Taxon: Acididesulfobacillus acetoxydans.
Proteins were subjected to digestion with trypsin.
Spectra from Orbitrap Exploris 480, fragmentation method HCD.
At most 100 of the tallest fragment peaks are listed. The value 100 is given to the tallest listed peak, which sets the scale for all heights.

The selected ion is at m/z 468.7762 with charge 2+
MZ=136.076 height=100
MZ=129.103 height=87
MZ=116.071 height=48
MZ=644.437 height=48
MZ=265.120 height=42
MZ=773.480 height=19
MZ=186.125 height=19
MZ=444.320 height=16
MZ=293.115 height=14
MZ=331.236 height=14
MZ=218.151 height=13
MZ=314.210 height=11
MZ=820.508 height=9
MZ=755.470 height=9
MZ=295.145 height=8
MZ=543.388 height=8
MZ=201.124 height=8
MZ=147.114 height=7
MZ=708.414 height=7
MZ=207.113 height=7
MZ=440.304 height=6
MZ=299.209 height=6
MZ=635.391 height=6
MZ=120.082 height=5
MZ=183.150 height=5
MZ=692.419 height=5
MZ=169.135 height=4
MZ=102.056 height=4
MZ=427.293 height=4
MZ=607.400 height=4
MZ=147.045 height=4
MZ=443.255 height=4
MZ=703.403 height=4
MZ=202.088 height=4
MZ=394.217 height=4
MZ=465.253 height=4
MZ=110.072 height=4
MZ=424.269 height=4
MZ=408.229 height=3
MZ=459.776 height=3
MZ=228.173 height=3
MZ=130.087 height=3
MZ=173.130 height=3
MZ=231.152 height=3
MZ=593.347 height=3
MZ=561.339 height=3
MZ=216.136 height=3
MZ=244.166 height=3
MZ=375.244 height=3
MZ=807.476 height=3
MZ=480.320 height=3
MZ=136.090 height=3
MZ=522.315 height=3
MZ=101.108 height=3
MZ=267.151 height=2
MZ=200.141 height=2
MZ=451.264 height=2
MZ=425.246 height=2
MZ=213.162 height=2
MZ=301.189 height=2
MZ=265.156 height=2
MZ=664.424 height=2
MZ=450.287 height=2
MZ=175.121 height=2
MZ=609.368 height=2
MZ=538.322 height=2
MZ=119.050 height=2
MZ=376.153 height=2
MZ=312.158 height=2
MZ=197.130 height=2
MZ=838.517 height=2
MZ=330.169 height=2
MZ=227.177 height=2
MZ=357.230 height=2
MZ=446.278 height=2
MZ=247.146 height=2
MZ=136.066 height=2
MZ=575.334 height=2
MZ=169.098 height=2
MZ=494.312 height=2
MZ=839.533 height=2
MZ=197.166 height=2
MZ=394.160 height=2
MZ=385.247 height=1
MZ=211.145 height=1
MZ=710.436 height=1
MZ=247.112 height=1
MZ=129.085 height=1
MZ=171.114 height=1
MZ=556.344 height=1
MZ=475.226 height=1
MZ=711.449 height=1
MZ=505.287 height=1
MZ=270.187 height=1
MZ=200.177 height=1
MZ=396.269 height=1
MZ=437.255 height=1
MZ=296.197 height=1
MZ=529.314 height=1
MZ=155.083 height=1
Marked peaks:
y1 147.114
y2 218.151
y3 331.236
y4 444.320
y5 543.388
y6 644.437
y7 773.480
b2 293.115
b3 394.160
y1-H2O 129.103
y1-NH3 130.087
y2-H2O 200.141
y2-NH3 201.124
y3-NH3 314.210
y4-NH3 427.293
y7-H2O 755.470
b3-H2O 376.153
b4-H2O 475.226
a2 265.120
precursor-H2O²⁺ 459.776
VL internal 213.162
LL internal 227.177
ETV-H2O internal 312.158
ETV internal 330.169
ETVL internal 443.255
Imm-K 101.108
Imm-E 102.056
Imm-Y 136.076
Sequence: YETVLLAK 99%
Elemental formula: C44H73N9O13; Theoretical neutral mass: 935.5328 Da; Precursor error: +5.4 ppm; Share of listed intensity explained: 62%; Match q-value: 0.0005; Species: Acididesulfobacillus acetoxydans; Precursor neutral mass: 935.538 Da; Cleavage: one end was not made by the enzyme; Order not shown by the fragments: none